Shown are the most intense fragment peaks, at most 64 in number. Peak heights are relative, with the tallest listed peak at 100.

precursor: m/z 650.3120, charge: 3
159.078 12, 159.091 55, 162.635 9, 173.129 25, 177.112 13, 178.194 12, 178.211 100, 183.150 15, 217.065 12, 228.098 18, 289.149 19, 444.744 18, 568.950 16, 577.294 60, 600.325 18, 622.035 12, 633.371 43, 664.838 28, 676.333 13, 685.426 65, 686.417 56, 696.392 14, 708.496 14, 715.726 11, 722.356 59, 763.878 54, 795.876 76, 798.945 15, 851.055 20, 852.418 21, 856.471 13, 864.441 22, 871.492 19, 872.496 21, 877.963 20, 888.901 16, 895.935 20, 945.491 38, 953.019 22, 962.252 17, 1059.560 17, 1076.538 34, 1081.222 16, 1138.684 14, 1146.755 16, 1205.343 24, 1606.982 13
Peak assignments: y5 = 696.392; y9++ = 600.325; y10++ = 664.838; y11++ = 722.356; y12++ = 795.876; y13++ = 852.418; y14++ = 895.935; b2 = 159.078; y12-CH4SO++ = 763.878; b3-H2O = 228.098
Interpretation: ASSIM[Oxidation]DELFQDRFFAR - fairly confident, 90%
Theoretical neutral mass: 1947.9149 Da; Precursor mass error: -0.4 ppm; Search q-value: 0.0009; Protein: Clusterin (CLU, A0A5F7ZJ02); Stretches of unproven order: A1-S2, L8-D11, R12-R16

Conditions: Sample organism: Macaca mulatta. Recorded for this sample: material: depleted plasma; health: cortical injury of primary motor cortex; time: 14 days after injury (before second infusion). Proteins were digested with trypsin. Peptides were fragmented with HCD and the spectra were recorded on Orbitrap Fusion Lumos.